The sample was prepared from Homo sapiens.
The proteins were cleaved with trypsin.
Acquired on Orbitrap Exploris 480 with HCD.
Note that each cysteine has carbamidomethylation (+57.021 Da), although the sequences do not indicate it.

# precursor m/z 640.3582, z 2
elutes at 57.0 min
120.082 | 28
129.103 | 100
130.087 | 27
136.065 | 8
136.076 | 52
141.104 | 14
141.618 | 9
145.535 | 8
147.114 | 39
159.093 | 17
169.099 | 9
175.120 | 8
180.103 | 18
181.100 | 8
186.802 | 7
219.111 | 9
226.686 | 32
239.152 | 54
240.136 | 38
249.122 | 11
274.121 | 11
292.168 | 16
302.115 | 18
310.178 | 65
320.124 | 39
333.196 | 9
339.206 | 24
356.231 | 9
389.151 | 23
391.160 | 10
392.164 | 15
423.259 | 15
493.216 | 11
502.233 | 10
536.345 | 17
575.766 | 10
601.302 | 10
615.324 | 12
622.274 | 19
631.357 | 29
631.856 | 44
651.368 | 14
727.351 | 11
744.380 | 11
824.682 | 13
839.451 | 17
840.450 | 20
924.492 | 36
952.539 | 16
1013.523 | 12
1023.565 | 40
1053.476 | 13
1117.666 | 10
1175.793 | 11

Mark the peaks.
y1 +K (147.114) | y2 +Y (310.178) | y3 +I (423.259) | y4 +I (536.345) | y5 +D (651.368) | y7 +CL (924.492) | y8 +V (1023.565) | b3 +QKV (356.231) | b6 +CLD (744.380) | y1-H2O (129.103) | y1-NH3 (130.087) | y2-H2O (292.168) | b2-H2O (239.152) | b2-NH3 (240.136) | b3-NH3 (339.206) | b6-NH3 (727.351) | b7-H2O (839.451) | b8-H2O (952.539) | parent-H2O^2 (631.357) | parent-NH3^2 (631.856) | internal-CL (274.121) | internal-CLD (389.151) | internal-CLDI (502.233) | imm Y (136.076)

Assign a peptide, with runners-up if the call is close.
QKVCLDIIYK
Chance of being right: 0.99
Close rivals: none